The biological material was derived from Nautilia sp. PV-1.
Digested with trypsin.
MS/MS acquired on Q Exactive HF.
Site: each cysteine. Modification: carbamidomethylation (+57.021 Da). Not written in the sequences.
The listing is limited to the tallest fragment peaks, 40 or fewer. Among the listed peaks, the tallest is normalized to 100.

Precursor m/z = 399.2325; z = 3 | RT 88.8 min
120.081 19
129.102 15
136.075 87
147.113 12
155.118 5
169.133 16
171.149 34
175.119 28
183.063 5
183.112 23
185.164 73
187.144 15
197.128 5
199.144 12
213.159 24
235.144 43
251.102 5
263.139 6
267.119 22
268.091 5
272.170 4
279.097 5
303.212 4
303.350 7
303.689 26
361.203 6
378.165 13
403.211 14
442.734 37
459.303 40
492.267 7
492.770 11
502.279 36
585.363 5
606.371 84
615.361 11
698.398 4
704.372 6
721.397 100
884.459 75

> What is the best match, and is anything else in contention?
IVVYDFGVKR [0.99]

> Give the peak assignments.
721.40 y6+
136.08 immonium Y
606.37 y5+
884.46 y7+
185.16 a2+
235.14 internal-VY-CO
459.30 y4+
442.73 y7++
502.28 b9-H2O++
171.15 internal-VV-CO
175.12 y1+
303.69 y5++
213.16 b2+
120.08 immonium F
378.17 internal-VYD
199.14 internal-VV
492.27 y8++
361.20 y6++
263.14 internal-VY
704.37 y6-NH3+
251.10 internal-YD-CO
279.10 internal-YD
303.21 y2+